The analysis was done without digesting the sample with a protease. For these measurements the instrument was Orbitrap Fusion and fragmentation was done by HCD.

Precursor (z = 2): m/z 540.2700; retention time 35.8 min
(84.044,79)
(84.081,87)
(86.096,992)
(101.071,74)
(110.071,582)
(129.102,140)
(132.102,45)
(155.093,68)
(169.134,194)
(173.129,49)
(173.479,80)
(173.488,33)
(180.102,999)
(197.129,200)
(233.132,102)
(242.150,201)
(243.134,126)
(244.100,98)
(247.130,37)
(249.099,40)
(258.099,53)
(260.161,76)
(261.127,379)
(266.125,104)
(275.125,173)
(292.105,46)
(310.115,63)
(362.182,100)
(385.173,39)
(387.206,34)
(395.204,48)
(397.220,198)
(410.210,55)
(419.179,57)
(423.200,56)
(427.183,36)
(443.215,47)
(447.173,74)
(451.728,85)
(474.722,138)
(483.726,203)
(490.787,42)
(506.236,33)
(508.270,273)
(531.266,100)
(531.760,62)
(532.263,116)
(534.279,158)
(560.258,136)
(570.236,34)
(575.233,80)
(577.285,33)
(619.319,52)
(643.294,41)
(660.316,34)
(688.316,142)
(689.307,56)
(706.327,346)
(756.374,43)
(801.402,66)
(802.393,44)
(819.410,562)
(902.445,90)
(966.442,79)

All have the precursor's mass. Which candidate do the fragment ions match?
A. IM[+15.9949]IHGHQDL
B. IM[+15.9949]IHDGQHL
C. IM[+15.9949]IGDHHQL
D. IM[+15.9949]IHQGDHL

The answer is C. b and y ion matches: 9 for A, 9 for B, 11 for C and 8 for D.

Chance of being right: 99%
Peak assignments: 86.096 immonium L/I, 110.071 immonium H, 819.410 y7, 261.127 b2, 706.327 y6, 508.270 precursor-CH4SO++, 483.726 y8++, 242.150 y2-H2O, 197.129 b2-CH4SO, 397.220 y3, 275.125 int. HH, 534.279 y4, 688.316 y6-H2O, 474.722 b8++, 243.134 y2-NH3, 266.125 int. HQ, 233.132 a2, 531.266 precursor-H2O++, 902.445 y8-CH4SO, 451.728 y8-CH4SO++, 966.442 y8, 84.044 immonium Q-NH3, 260.161 y2, 447.173 int. GDHH, 101.071 immonium Q, 801.402 y7-H2O, 310.115 int. GDH, 531.760 precursor-NH3++, 689.307 y6-NH3, 423.200 int. IGDH, 410.210 y7++, 619.319 b6-CH4SO, 132.102 y1, 756.374 b7-CH4SO, 247.130 int. HH-CO